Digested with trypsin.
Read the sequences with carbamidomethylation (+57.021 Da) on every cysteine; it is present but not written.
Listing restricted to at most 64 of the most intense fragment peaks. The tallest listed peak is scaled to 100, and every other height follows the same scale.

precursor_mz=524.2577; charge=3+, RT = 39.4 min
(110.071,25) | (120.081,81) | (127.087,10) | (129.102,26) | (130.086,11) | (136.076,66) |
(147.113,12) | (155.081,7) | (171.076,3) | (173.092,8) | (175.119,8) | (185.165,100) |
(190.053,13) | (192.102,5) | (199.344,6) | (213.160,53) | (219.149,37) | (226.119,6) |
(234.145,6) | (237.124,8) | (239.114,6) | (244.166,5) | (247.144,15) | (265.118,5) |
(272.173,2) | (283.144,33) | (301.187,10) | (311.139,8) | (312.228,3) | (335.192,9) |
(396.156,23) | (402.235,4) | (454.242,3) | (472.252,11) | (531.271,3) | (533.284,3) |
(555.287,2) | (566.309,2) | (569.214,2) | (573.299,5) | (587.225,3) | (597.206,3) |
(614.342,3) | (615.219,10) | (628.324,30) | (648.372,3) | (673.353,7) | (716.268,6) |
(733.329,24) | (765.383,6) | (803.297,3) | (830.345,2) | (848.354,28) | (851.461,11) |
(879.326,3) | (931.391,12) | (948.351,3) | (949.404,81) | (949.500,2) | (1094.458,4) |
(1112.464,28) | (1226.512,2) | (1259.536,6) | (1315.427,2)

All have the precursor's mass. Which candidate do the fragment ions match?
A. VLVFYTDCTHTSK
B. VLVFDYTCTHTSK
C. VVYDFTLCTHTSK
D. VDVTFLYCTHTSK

Option A. b and y ions matched to peaks: 12 for A, 10 for B, 6 for C and 6 for D.

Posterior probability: 0.99
Peak assignments:
m/z 147.11: y1
m/z 234.15: y2
m/z 335.19: y3
m/z 472.25: y4
m/z 573.30: y5
m/z 733.33: y6
m/z 848.35: y7
m/z 949.40: y8
m/z 1112.46: y9
m/z 1259.54: y10
m/z 213.16: b2
m/z 312.23: b3
m/z 129.10: y1-H2O
m/z 130.09: y1-NH3
m/z 454.24: y4-H2O
m/z 555.29: y5-H2O
m/z 830.35: y7-H2O
m/z 931.39: y8-H2O
m/z 1094.46: y9-H2O
m/z 185.17: a2
m/z 219.15: internal VF-CO
m/z 237.12: internal YT-CO
m/z 239.11: internal TH
m/z 247.14: internal VF
m/z 265.12: internal YT
m/z 283.14: internal FY-CO
m/z 311.14: internal FY
m/z 110.07: Imm-H
m/z 120.08: Imm-F
m/z 136.08: Imm-Y